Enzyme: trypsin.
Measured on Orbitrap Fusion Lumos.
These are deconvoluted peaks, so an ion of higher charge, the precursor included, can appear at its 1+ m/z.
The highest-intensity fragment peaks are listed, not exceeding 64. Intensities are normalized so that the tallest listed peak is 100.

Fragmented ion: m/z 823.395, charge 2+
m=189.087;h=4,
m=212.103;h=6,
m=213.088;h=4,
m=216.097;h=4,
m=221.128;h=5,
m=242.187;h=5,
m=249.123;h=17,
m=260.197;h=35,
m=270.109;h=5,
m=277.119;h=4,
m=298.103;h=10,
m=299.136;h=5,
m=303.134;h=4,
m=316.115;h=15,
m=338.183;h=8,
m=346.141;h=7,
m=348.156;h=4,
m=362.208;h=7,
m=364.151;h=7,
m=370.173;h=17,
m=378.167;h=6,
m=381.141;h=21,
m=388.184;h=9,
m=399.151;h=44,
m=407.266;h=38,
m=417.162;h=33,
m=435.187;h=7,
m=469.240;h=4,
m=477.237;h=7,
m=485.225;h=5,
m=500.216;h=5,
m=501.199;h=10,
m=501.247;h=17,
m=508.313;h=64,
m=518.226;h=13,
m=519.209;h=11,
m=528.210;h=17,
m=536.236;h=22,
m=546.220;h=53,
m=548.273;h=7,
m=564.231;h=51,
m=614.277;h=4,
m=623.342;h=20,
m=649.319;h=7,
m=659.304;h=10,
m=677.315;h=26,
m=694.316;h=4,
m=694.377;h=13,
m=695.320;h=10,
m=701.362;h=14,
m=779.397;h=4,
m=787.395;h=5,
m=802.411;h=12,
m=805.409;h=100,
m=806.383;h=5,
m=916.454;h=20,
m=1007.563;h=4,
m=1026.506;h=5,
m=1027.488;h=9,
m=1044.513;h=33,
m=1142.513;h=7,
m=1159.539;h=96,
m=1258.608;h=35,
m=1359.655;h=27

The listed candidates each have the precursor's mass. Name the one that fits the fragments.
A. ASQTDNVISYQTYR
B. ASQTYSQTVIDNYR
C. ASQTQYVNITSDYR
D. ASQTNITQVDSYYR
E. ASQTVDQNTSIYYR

Answer: E
Matches among the b and y ions: 5 for A, 6 for B, 4 for C, 5 for D and 10 for E.

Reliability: confident
Peak labels: y2 +YR 338.18; y3 +Y 501.25; y5 +SI 701.36; y6 +T 802.41; y7 +N 916.45; y8 +Q 1044.51; y9 +D 1159.54; y10 +V 1258.61; y11 +T 1359.66; b4 388.18; y8-H2O 1026.51; y8-NH3 1027.49; y9-NH3 1142.51; b3-NH3 270.11; b4-H2O 370.17; b5-H2O 469.24